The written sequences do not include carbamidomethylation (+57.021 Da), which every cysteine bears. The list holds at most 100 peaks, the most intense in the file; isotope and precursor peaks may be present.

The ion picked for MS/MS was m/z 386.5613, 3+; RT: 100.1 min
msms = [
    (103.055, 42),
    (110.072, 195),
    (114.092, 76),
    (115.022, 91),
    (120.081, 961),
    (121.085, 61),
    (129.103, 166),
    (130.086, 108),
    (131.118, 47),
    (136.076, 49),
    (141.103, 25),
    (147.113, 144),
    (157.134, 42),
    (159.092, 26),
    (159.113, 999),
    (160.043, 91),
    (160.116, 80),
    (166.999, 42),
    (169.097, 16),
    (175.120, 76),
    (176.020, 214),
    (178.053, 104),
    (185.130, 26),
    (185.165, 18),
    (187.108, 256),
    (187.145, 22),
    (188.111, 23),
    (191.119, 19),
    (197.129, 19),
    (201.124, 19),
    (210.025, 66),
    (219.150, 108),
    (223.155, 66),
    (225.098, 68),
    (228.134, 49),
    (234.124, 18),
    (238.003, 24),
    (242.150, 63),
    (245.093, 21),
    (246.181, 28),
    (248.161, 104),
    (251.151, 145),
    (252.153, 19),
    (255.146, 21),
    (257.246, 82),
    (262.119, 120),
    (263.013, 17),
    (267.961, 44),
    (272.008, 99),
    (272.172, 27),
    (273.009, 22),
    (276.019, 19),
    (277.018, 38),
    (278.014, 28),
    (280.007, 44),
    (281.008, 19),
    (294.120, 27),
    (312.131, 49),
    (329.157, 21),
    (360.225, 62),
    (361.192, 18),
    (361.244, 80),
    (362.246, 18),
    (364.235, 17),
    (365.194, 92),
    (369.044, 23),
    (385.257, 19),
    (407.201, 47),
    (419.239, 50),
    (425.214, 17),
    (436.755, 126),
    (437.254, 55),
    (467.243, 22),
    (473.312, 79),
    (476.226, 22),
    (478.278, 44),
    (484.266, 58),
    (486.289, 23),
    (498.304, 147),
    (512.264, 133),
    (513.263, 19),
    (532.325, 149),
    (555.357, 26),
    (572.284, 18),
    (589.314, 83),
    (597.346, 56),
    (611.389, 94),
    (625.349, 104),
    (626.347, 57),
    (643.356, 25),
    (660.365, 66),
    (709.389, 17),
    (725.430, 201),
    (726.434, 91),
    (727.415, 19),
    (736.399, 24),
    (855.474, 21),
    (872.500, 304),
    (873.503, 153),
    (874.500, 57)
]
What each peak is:
y1 +K 147.113
y2 +T 248.161
y3 +I 361.244
y4 +H 498.304
y5 +L 611.389
y6 +N 725.430
y7 +F 872.500
y7++ 436.755
y8++ +V 486.289
b2 +VS 187.108
y1-H2O 129.103
y1-NH3 130.086
y7-NH3 855.474
b2-H2O 169.097
a2 159.113
LH-CO internal 223.155
NL internal 228.134
FN-CO internal 234.124
LH internal 251.151
FN internal 262.119
LHI internal 364.235
NLH internal 365.194
NLHI internal 478.278
FNLH internal 512.264
imm(H) 110.072
imm(F) 120.081
imm(F) iso1 121.085
a2 iso1 160.116
b2 iso1 188.111
LH internal iso1 252.153
y3 iso1 362.246
y7++ iso1 437.254
FNLH internal iso1 513.263
y6 iso1 726.434
y7 iso1 873.503
y7 iso2 874.500
Proposed peptide: VSVFNLHITK
Estimated confidence: 99%
Formula: C54H88N14O14 | Monoisotopic mass: 1156.6604 Da | Error: +1.4 ppm | Intensity explained: 63% | Stretches of unproven order: V1-S2

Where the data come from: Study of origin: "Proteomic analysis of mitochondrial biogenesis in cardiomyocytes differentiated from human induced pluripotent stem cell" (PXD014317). The study's record names Homo sapiens and Mus musculus. Protein digestion was performed with trypsin. The experiment used Q Exactive as its mass spectrometer.